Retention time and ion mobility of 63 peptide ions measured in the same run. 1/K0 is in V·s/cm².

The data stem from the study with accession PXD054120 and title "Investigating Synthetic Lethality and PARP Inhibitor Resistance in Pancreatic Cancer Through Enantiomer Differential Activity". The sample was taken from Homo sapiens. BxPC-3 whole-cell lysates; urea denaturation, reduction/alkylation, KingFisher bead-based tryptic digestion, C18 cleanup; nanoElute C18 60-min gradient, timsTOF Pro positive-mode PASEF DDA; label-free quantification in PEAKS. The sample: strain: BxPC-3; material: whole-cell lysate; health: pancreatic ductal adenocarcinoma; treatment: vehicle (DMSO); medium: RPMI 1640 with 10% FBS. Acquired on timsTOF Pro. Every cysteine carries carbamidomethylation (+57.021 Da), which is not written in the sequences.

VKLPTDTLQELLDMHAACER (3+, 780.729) RT 45.7 min; 1/K0 = 1.012
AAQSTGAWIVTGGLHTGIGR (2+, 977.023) RT 36.2 min; 1/K0 = 1.244
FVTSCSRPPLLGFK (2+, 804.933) RT 33.8 min; 1/K0 = 1.097
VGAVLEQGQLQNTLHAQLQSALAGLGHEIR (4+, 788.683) RT 50.7 min; 1/K0 = 1.016
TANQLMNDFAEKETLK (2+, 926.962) RT 33.0 min; 1/K0 = 1.149
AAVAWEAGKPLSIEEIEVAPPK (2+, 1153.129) RT 42.3 min; 1/K0 = 1.264
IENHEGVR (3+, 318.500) RT 9.8 min; 1/K0 = 0.691
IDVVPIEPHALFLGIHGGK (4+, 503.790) RT 43.0 min; 1/K0 = 0.830
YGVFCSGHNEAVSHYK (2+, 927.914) RT 20.4 min; 1/K0 = 1.120
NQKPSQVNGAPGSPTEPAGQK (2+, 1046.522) RT 15.4 min; 1/K0 = 1.143
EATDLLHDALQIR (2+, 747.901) RT 41.4 min; 1/K0 = 1.058
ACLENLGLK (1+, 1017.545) RT 29.2 min; 1/K0 = 1.321
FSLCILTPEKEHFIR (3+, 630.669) RT 39.0 min; 1/K0 = 0.917
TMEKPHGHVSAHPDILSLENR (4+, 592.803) RT 22.3 min; 1/K0 = 0.896
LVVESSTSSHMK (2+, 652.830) RT 15.8 min; 1/K0 = 0.992
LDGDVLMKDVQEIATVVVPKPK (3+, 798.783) RT 56.4 min; 1/K0 = 1.069
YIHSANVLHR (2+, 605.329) RT 15.4 min; 1/K0 = 0.951
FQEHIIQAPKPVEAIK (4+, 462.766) RT 28.3 min; 1/K0 = 0.849
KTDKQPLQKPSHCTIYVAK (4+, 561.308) RT 15.2 min; 1/K0 = 0.891
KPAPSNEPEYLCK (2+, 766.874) RT 17.7 min; 1/K0 = 0.992
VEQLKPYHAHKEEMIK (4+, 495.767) RT 15.5 min; 1/K0 = 0.817
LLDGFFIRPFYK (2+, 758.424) RT 47.8 min; 1/K0 = 1.069
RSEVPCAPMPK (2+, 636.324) RT 19.7 min; 1/K0 = 0.929
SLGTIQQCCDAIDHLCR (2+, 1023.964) RT 32.2 min; 1/K0 = 1.158
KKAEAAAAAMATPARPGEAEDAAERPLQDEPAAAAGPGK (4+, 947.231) RT 25.6 min; 1/K0 = 1.073
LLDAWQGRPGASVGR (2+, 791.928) RT 28.4 min; 1/K0 = 1.061
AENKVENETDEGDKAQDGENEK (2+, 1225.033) RT 13.1 min; 1/K0 = 1.166
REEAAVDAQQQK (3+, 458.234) RT 7.9 min; 1/K0 = 0.778
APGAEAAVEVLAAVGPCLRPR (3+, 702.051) RT 46.5 min; 1/K0 = 1.002
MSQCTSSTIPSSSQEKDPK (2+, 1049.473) RT 16.4 min; 1/K0 = 1.190
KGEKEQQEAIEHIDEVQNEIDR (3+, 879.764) RT 29.8 min; 1/K0 = 0.953
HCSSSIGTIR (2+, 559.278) RT 13.7 min; 1/K0 = 0.884
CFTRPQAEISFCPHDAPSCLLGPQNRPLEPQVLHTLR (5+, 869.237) RT 39.7 min; 1/K0 = 1.089
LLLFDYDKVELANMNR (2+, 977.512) RT 45.9 min; 1/K0 = 1.201
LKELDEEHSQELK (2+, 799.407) RT 17.6 min; 1/K0 = 1.071
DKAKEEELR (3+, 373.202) RT 10.0 min; 1/K0 = 0.737
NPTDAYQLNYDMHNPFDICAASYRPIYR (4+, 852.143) RT 44.0 min; 1/K0 = 1.053
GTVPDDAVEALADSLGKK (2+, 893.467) RT 42.6 min; 1/K0 = 1.192
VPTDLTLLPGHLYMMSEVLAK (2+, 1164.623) RT 53.7 min; 1/K0 = 1.278
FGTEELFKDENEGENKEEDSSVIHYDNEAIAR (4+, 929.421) RT 34.9 min; 1/K0 = 1.108
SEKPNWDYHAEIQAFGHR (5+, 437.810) RT 29.8 min; 1/K0 = 0.773
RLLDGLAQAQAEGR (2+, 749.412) RT 27.3 min; 1/K0 = 1.025
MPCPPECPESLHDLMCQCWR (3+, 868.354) RT 42.1 min; 1/K0 = 0.990
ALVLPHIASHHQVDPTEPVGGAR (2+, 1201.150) RT 28.1 min; 1/K0 = 1.266
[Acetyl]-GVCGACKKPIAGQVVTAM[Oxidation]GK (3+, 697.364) RT 43.4 min; 1/K0 = 0.986
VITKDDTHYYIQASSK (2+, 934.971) RT 20.6 min; 1/K0 = 1.128
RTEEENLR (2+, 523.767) RT 11.1 min; 1/K0 = 0.853
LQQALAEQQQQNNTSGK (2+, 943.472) RT 16.8 min; 1/K0 = 1.102
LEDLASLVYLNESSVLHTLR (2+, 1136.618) RT 55.0 min; 1/K0 = 1.360
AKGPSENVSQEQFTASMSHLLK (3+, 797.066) RT 34.6 min; 1/K0 = 1.034
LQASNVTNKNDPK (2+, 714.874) RT 12.7 min; 1/K0 = 1.044
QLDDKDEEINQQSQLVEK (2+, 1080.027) RT 24.6 min; 1/K0 = 1.183
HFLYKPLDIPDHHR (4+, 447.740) RT 23.6 min; 1/K0 = 0.780
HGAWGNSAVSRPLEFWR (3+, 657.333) RT 35.4 min; 1/K0 = 0.910
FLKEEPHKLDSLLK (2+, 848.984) RT 26.8 min; 1/K0 = 1.125
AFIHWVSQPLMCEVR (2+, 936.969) RT 41.4 min; 1/K0 = 1.154
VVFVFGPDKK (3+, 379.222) RT 29.4 min; 1/K0 = 0.725
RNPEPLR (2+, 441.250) RT 11.4 min; 1/K0 = 0.796
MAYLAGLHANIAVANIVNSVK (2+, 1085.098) RT 47.0 min; 1/K0 = 1.314
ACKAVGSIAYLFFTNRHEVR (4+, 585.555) RT 48.1 min; 1/K0 = 0.844
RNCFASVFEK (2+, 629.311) RT 26.1 min; 1/K0 = 0.925
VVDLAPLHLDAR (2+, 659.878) RT 35.4 min; 1/K0 = 0.992
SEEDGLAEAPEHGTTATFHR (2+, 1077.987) RT 22.9 min; 1/K0 = 1.180